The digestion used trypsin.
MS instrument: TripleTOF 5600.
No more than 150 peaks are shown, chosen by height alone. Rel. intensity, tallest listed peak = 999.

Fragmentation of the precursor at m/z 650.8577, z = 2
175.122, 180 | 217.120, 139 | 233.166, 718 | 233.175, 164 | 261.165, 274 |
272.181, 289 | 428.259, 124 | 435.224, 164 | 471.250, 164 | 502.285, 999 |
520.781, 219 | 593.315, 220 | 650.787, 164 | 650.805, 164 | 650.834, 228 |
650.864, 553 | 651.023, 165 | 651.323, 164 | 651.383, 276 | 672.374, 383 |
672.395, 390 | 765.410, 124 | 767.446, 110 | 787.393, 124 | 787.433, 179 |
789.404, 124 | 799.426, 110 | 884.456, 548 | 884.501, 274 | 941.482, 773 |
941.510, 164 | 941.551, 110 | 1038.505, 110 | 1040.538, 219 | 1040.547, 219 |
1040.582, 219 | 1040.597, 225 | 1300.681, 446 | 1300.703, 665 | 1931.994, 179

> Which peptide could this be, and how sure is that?
FLVGPDGIPVMR, 0.99

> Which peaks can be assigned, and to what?
175.122	y1
233.166	a2
261.165	b2
471.250	y9²⁺
502.285	y4
520.781	y10²⁺
672.395	y6
799.426	b8
884.456	y8
941.482	y9
1040.547	y10
1300.703	precursor

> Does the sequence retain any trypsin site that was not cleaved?
None were missed.